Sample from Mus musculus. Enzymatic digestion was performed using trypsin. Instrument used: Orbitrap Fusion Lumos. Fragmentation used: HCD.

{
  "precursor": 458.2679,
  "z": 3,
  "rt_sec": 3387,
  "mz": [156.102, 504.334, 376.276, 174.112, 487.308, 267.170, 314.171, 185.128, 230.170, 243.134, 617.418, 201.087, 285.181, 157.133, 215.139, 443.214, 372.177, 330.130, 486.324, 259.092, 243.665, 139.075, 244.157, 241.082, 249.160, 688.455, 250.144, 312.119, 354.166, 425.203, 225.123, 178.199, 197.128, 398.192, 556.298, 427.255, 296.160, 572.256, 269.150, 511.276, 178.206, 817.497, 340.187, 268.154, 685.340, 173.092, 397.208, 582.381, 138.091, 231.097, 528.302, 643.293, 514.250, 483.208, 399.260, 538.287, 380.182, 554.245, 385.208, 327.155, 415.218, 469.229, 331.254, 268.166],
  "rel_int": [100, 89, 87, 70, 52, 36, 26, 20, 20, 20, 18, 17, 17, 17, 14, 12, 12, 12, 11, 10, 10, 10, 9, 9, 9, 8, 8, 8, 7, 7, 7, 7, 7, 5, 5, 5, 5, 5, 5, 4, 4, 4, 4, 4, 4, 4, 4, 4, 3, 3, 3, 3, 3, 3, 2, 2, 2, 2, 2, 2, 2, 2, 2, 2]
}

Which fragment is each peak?
a2	157.133
internal-AE-CO	173.092
b2	185.128
internal-AE	201.087
internal-EL-CO	215.139
internal-EL-H2O	225.123
tag ion	230.170
internal-EE-CO	231.097
internal-EE-H2O	241.082
internal-EL	243.134
y2-NH3++	244.157
internal-EE	259.092
b3-H2O	296.160
internal-EEA-H2O	312.119
b3	314.171
internal-EEA	330.130
internal-ELE-H2O	354.166
internal-ELE	372.177
y1	376.276
a4	399.260
b4	427.255
internal-AELE	443.214
y2-H2O	486.324
y2-NH3	487.308
y2	504.334
a5	528.302
b5-H2O	538.287
b5	556.298
y3	617.418
b6	685.340
y4	688.455
y5	817.497

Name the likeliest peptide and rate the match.
LAELEEALQK[TMT6plex]
Confidence: high
Alternative assignments: none in contention

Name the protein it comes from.
Keratin, type II cytoskeletal 5 (KRT5, P13647, Homo sapiens), residues 432 to 441.